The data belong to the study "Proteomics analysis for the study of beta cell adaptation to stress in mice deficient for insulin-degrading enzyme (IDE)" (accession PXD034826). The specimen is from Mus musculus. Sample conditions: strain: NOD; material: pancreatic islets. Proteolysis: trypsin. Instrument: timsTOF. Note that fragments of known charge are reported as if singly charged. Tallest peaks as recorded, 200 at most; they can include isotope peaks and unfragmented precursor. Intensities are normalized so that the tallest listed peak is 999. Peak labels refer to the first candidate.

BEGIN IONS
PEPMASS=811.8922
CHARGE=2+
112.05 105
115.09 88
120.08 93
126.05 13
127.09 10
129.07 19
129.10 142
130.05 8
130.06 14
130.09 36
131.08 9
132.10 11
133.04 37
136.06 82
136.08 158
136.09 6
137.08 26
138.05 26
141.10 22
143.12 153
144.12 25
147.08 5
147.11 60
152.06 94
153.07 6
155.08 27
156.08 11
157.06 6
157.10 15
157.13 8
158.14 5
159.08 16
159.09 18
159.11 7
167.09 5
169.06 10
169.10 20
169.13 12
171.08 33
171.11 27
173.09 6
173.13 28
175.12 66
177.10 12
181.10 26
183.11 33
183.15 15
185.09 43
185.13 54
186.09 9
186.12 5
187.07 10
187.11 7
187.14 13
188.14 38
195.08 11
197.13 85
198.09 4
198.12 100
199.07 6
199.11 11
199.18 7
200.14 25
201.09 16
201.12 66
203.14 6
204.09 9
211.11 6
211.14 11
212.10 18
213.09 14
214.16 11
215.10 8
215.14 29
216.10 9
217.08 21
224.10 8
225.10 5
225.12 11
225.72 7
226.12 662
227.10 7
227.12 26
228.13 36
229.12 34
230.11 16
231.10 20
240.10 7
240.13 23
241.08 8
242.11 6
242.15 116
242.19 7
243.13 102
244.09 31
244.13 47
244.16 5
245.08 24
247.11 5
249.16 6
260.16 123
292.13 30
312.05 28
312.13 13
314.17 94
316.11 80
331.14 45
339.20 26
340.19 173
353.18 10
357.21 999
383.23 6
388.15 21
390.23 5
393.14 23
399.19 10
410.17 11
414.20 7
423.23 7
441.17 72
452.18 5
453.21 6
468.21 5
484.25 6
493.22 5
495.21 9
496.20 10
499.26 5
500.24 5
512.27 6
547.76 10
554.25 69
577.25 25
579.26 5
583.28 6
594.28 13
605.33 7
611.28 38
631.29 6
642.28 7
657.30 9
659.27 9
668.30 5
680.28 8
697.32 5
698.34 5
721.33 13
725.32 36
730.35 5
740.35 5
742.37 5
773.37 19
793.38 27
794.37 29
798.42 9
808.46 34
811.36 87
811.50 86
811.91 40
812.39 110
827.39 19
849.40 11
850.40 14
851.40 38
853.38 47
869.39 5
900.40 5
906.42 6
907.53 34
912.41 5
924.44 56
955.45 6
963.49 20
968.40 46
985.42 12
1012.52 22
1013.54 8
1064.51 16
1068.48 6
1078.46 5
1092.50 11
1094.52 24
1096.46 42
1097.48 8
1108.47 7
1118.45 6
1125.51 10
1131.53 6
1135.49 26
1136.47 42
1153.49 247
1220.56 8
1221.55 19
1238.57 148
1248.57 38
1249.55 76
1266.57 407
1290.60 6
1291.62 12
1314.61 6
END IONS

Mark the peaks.
132.10 y1 +L, 260.16 y2 +Q, 357.21 y3 +P, 1012.52 y9, 312.13 b3 +SSH, 441.17 b4 +E, 554.25 b5 +L, 611.28 b6 +G, 725.32 b7 +N, 853.38 b8 +Q, 968.40 b9 +D, 1096.46 b10 +Q, 1153.49 b11 +G, 577.25 b11++, 1266.57 b12 +I, 242.15 y2-H2O, 243.13 y2-NH3, 339.20 y3-H2O, 340.19 y3-NH3, 157.06 b2-H2O, 1078.46 b10-H2O, 1136.47 b11-NH3, 1248.57 b12-H2O, 1249.55 b12-NH3, 147.08 a2, 1238.57 a12, 143.12 int. LG-CO, 171.11 int. LG, 183.15 int. IP-CO, 186.09 int. QG, 198.12 int. PQ-CO, 211.14 int. IP, 216.10 int. QD-CO, 226.12 int. PQ, 244.09 int. QD, 414.20 int. ELGN, 144.12 int. LG-CO M+1, 227.12 int. PQ M+1

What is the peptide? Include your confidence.
SSHELGNQDQGIPQL
P(correct): 99%

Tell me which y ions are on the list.
y1, y2, y3 and y9.

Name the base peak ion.
At m/z 357.21: y3, corresponding to the last 3 residues (PQL), charge 1+.

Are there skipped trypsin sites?
No.

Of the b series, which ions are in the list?
b3, b4, b5, b6, b7, b8, b9, b10, b11 and b12.